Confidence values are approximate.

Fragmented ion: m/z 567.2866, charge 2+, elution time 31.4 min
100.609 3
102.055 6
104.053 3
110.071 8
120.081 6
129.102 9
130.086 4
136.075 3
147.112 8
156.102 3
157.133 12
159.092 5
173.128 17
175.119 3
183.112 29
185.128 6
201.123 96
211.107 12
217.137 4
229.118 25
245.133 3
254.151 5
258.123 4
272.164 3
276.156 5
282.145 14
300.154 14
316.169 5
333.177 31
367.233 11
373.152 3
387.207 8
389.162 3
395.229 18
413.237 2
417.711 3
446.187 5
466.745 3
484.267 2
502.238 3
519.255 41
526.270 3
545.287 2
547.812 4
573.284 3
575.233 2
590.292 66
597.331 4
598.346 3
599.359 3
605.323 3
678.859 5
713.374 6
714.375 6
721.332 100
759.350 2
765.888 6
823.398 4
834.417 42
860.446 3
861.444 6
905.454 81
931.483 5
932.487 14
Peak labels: 147.11 [y1+ +K], 276.16 [y2+ +E], 333.18 [y3+ +G], 519.26 [y4+ +W], 590.29 [y5+ +A], 721.33 [y6+ +M], 834.42 [y7+ +L], 417.71 [y7++], 905.45 [y8+ +A], 229.12 [b2+ +EV], 300.15 [b3+ +A], 413.24 [b4+ +L], 129.10 [y1-H2O+], 130.09 [y1-NH3+], 211.11 [b2-H2O+], 282.15 [b3-H2O+], 395.23 [b4-H2O+], 526.27 [b5-H2O+], 102.06 [a1+], 201.12 [a2+], 272.16 [a3+], 157.13 [internal-AL-CO], 185.13 [internal-AL], 217.14 [internal-LM-CO], 245.13 [internal-LM], 258.12 [internal-AW], 316.17 [internal-ALM], 373.15 [internal-WGE], 387.21 [internal-ALMA], 389.16 [internal-MAW], 446.19 [internal-MAWG], 104.05 [imm. M], 159.09 [imm. W]
Assignment: EVALMAWGEK, probability 99%
Elemental formula: C51H80N12O15S
Intensity explained: 79%
Backbone bonds with an ion: 8 of 9
From protein: Glucosamine-6-phosphate deaminase (nagB, B2UN29)
Position in protein: 254-263
Species: Akkermansia muciniphila
Neutral mass: 1132.559 Da

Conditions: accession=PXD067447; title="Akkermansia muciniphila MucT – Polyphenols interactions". Organism: Akkermansia muciniphila ATCC BAA-835. Recorded for this sample: strain: MucT (ATCC BAA-835); material: cells; medium: basal medium; treatment: vehicle control; time: 21 h. Enzymatic digestion was performed using trypsin. MS instrument: Orbitrap Exploris 480 | fragmentation: HCD.